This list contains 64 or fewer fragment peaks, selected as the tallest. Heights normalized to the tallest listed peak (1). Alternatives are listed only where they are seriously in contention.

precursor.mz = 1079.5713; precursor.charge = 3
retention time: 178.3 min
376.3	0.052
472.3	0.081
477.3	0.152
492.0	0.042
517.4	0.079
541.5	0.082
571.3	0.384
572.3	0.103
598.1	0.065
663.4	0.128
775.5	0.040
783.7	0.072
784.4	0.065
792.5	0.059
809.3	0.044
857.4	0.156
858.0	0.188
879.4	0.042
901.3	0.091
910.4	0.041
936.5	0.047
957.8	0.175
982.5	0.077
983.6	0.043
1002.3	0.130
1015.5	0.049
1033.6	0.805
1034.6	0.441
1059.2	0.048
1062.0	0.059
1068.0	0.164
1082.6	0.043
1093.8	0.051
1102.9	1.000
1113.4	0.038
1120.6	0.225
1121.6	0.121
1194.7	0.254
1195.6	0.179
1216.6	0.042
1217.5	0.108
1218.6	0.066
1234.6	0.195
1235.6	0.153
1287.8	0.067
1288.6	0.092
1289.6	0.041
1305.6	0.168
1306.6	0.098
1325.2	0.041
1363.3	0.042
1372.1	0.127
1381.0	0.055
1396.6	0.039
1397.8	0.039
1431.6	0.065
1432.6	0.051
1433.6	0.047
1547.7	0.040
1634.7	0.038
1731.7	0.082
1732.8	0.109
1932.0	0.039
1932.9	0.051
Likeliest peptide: [TMT6plex]-ELVPDQAVISDSTFSLANSPGSESVTK[TMT6plex] 99%
Formula: C135[13C]8H232N32[15N]2O50
Precursor mass error: +1.7 ppm
Share of listed intensity explained: 79%
Taxon: Homo sapiens
Annotation:
b19++ 1102.9
y8 1033.6
y8 iso1 1034.6
b3 571.3
b9 1194.7
y9 1120.6
y10 1234.6
b9 iso1 1195.6
y11 1305.6
b14-H2O++ 857.4
y10 iso1 1235.6
y2 477.3
b17++ 1002.3
y4 663.4
b25-H2O++ or b25-NH3++ 1372.1
y9 iso1 1121.6
b14 iso1 1732.8
y10-NH3 1217.5
b3 iso1 572.3
y11 iso1 1306.6
y11-NH3 1288.6
b14 1731.7
b8++ 541.5
b2 472.3
y8++ 517.4
b7 982.5
y5 792.5
y1 376.3
b16 iso1 1932.9
y8-H2O 1015.5
b18++ 1059.2
y7 936.5
b7 iso1 983.6
y10-H2O 1216.6
y6 879.4
y11-NH3 iso1 1289.6
y5-NH3 775.5
b11 1396.6
b11 iso1 1397.8
b16 1932.0

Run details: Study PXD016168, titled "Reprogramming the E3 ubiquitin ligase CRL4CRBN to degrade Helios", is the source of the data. The biological material was derived from Homo sapiens. The sample: run type: fraction series; strain: Jurkat; material: cells; health: T-cell acute lymphoblastic leukemia cell line; time: 4 hours; tmt channels: vehicle (DMSO) x3, ALV1 1 µM, ALV2 1 µM; fraction: 4. The proteins were cleaved with trypsin. MS2 spectra: CID, acquired on Orbitrap Fusion Lumos. MS2 resolution: low (0.5 m/z tolerance).